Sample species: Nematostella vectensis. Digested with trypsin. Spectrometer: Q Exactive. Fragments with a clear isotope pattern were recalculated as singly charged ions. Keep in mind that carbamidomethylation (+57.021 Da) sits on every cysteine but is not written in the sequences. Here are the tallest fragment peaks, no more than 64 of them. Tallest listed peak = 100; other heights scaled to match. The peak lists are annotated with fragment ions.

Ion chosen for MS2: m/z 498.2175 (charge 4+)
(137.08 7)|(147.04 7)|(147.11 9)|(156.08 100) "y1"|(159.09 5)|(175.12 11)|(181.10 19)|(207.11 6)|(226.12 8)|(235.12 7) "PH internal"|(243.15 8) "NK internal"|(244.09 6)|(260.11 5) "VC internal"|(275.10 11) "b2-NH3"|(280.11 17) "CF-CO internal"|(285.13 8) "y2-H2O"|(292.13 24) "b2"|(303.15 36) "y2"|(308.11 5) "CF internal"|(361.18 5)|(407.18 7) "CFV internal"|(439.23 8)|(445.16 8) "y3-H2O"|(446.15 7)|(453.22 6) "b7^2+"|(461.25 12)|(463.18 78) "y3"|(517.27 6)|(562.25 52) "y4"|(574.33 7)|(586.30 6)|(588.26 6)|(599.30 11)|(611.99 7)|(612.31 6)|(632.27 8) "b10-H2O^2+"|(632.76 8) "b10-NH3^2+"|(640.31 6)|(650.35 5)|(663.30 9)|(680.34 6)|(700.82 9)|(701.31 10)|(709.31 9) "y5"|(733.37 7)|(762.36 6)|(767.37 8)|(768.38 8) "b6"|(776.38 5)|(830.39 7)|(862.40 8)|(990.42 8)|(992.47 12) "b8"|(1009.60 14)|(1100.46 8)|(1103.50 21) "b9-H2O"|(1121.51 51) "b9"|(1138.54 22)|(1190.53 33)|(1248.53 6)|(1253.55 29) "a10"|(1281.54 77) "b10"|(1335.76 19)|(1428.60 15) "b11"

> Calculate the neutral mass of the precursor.
1988.841 Da; that is (m/z − 1.00728) times 4.

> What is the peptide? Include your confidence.
  YQNKPHHSECFVCFH: 99%

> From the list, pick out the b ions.
b2, b6, b7, b8, b9, b10 and b11.

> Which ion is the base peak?
m/z 156.08 is y1: the last residue (H), charge 1+.

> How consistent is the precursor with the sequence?
The calculated m/z is 498.2175, so the error is -0.1 ppm.

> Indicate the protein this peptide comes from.
LIM zinc-binding domain-containing protein (NEMVEDRAFT_v1g127058, A7SQ31), residues 3 to 17.